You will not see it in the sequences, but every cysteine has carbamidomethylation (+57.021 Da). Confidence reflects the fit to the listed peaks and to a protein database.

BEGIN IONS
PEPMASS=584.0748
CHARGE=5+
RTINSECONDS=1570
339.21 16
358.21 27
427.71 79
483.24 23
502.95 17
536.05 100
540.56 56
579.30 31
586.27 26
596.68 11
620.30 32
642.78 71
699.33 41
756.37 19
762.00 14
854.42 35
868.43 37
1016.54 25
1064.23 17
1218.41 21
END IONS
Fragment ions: 483.24 (y5); 620.30 (y6 +H); 854.42 (y8 +PH); 427.71 (y8++); 642.78 (y13++); 699.33 (y14++ +I); 868.43 (y17++ +PQI); 579.30 (y17+++)
Peptide: INSETASGEYEPQIINGSGDPHHHGGGR 60%; something unlisted 40%
Measured neutral mass: 2915.338 Da

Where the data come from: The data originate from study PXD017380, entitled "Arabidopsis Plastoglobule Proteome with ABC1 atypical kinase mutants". In terms of species, the sample is from Arabidopsis thaliana. Sample details: strain: Col-0; time: 2.5 weeks growth; medium: soil, 16 hour photoperiod. Digestion enzyme: trypsin. Instrument of acquisition: Q Exactive.